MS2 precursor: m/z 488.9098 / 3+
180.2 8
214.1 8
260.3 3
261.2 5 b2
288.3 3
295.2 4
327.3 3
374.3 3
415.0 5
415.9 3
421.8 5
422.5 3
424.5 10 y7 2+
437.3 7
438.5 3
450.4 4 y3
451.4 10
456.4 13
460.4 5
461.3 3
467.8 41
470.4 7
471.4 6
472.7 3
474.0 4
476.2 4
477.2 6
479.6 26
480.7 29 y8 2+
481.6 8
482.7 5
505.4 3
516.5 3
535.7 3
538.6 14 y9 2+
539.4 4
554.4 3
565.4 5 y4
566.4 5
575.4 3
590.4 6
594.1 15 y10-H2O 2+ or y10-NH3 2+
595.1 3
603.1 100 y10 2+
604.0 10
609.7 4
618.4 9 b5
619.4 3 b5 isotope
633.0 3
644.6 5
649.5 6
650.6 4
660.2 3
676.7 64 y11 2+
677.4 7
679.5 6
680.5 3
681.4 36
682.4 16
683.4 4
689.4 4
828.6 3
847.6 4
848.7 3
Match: IM(ox)EDLPANDFRK (99%)
Mods: oxidation on M2
Matched intensity: 42%
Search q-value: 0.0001
Neutral mass: 1463.708 Da
Stretches of unproven order: P6-N8, F10-K12

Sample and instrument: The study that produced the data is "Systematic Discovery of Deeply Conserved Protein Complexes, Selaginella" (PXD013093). Organism: Selaginella moellendorffii. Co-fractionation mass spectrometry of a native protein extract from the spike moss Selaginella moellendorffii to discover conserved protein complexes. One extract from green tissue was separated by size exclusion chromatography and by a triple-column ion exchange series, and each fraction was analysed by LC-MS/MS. Experimental condition: run type: fraction series; material: green tissue; extract: native protein extract, size exclusion chromatography; fraction: SEC fraction 26. Digestion: trypsin. The instrument was Orbitrap Fusion Lumos. Fragment m/z values are accurate only to about 0.5.